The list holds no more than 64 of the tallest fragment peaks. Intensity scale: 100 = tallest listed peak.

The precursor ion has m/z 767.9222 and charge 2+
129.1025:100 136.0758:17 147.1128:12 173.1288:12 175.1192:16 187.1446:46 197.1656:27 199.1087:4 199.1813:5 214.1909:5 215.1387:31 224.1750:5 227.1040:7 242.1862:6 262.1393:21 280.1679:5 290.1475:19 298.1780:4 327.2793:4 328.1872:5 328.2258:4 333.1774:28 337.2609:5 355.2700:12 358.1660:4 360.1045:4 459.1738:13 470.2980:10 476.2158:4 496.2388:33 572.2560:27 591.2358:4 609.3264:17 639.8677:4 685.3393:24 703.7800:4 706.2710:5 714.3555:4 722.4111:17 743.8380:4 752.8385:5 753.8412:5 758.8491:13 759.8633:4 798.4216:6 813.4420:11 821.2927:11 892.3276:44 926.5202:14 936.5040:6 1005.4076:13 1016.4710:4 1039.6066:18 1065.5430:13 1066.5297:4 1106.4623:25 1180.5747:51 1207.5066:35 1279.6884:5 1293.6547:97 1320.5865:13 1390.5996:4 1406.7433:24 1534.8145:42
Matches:
#1 KIIDEDVLLYADK | very high, 99%
Elemental formula: C70H115N15O23 | Matched intensity: 52% | Bond coverage: 11 of 12 | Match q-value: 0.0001 | Protein match: protein-tyrosine-phosphatase (LOC113497970, A0A7E5VZB1) | Position in protein: 178-190 | Taxon: Trichoplusia ni | Observed mass: 1533.830 Da | Residues the ladder does not order: D6-V7
Ions assigned:
ion	m/z
y1-H2O	129.1025
Y immonium	136.0758
y1	147.1128
a2	214.1909
b2-H2O	224.1750
b2	242.1862
y2	262.1393
a3	327.2793
int(DVL)	328.1872
y3	333.1774
b3-H2O	337.2609
b3	355.2700
int(DED)	360.1045
int(DEDV)	459.1738
b4	470.2980
y4	496.2388
y5	609.3264
y6	722.4111
b7	813.4420
b8	926.5202
y8	936.5040
b9	1039.6066
y9	1065.5430
y10	1180.5747
y11	1293.6547
y12	1406.7433

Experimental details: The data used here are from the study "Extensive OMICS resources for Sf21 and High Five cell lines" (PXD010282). The study covers Spodoptera frugiperda and Trichoplusia ni. The sample: strain: High Five; material: cells; extract: tryptic peptides, high pH reversed-phase prefractionated; method: MaxQuant Andromeda peak list, HCD FTMS. Proteins were cut into peptides with trypsin. Multiply charged fragments may be listed at their singly charged m/z, since the data were charge-deconvoluted.